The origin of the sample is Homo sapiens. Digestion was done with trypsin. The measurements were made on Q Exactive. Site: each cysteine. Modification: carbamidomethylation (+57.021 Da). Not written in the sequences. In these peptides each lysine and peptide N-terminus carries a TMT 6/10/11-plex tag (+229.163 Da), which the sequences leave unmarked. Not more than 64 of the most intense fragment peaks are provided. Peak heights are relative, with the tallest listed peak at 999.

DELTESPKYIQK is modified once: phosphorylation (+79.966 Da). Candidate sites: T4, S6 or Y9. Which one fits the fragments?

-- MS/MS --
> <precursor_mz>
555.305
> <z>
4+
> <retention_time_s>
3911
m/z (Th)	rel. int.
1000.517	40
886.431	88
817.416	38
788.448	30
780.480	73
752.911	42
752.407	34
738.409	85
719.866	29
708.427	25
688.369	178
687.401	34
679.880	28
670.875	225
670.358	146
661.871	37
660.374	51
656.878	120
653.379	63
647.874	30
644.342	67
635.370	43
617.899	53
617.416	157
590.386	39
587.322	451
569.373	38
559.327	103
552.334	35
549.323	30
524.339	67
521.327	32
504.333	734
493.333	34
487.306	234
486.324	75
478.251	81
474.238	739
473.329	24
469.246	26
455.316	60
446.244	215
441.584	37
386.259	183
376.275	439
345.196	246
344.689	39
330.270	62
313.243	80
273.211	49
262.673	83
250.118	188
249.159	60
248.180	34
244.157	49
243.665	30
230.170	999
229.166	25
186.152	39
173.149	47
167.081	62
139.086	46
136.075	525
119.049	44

S6 carries the modification: DELTES(+79.97)PKYIQK. S6, not T4, is consistent with b(4) at 688.369 and b(5) at 817.416. Checked against y(5)(2+) at 569.373, y(6)(2+) at 617.899 and y(4) at 780.480: S6 fits, no fit for Y9.

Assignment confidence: near certain
Peak labels: imm Y 136.075; intact tag 230.170; y(2)-NH3(2+) 244.157; b(1) 345.196; y(1) 376.275; a(2) 446.244; int(PK) 455.316; b(2) 474.238; y(2)-H2O 486.324; y(2)-NH3 487.306; int(KY-CO) 493.333; y(2) 504.333; int(KY) 521.327; a(3) 559.327; y(5)(2+) 569.373; b(3) 587.322; y(3) 617.416; y(6)(2+) 617.899; a(4) 660.374; b(4)-H2O 670.358; b(8)-H3PO4(2+) 670.875; b(4) 688.369; b(8)(2+) 719.866; b(9)-H3PO4(2+) 752.407; b(9)-H3PO4(2+) 13C 752.911; y(4) 780.480; b(5) 817.416; b(6)-H3PO4 886.431